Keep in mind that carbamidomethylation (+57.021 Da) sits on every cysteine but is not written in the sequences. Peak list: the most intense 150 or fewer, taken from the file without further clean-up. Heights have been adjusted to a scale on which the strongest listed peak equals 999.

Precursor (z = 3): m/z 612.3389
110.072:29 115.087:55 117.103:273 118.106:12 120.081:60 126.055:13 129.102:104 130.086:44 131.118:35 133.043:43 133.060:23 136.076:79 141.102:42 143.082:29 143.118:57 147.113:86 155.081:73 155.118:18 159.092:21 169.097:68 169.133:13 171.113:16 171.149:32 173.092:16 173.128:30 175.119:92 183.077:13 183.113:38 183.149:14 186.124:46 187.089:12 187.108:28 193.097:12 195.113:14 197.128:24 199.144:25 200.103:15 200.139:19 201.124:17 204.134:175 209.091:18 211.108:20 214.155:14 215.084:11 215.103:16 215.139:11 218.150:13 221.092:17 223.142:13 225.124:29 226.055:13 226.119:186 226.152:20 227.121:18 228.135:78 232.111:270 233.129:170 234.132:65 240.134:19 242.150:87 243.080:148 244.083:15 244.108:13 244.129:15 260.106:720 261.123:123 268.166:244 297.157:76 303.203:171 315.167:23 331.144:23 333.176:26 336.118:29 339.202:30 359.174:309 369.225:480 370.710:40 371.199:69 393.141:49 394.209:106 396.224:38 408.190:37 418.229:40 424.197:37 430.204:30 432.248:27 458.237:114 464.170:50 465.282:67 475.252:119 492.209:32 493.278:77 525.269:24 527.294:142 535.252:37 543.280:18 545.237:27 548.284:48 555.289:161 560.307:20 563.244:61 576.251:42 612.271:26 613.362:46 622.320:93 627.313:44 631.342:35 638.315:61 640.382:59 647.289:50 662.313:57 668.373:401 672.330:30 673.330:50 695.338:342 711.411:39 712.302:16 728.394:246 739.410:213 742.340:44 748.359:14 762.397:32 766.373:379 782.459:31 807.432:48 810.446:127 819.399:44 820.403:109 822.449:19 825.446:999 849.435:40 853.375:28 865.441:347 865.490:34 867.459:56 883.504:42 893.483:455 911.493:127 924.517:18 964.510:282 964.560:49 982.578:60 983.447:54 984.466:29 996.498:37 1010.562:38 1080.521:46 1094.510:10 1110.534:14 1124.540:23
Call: RVDSPIAATVPPAQVEGK
Estimated probability: 98%
Modified residues: none; Calculated monoisotopic mass: 1833.9949 Da; Cleavages seen: 14 of 17; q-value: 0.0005; Observed mass: 1833.995 Da
Fragment ions:
825.446 → y8
893.483 → b9-18
668.373 → b6
728.394 → y7
739.410 → b7
226.119 → internal AAT-18
204.134 → y2
555.289 → b5
527.294 → a5
810.446 → b8
911.493 → b9
458.237 → b4
394.209 → internal PPAQ
129.102 → y1-18
622.320 → internal PPAQVE
147.113 → y1
493.278 → internal PPAQV
297.157 → internal PAQ
120.081 → b2-17^2
640.382 → a6
807.432 → y8-18
186.124 → y2-18
130.086 → y1-17
883.504 → a9
711.411 → a7
1010.562 → b10
396.224 → internal PAQV
631.342 → y6
187.108 → y2-17
432.248 → y4
333.176 → y3
525.269 → internal PAQVE
315.167 → y3-18
560.307 → y5
924.517 → y9
227.121 → internal AAT-18 13C
543.280 → y5-17
244.129 → internal AAT

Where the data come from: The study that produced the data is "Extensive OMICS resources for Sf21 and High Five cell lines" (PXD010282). The study's record names Spodoptera frugiperda and Trichoplusia ni. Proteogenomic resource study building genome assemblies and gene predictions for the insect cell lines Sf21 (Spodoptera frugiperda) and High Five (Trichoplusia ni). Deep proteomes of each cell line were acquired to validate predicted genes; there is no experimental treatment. Conditions of this sample: strain: Sf21; material: cells; extract: tryptic peptides, high pH reversed-phase prefractionated; method: MaxQuant Andromeda peak list, HCD FTMS. Digested with trypsin. Fragments with a clear isotope pattern were recalculated as singly charged ions.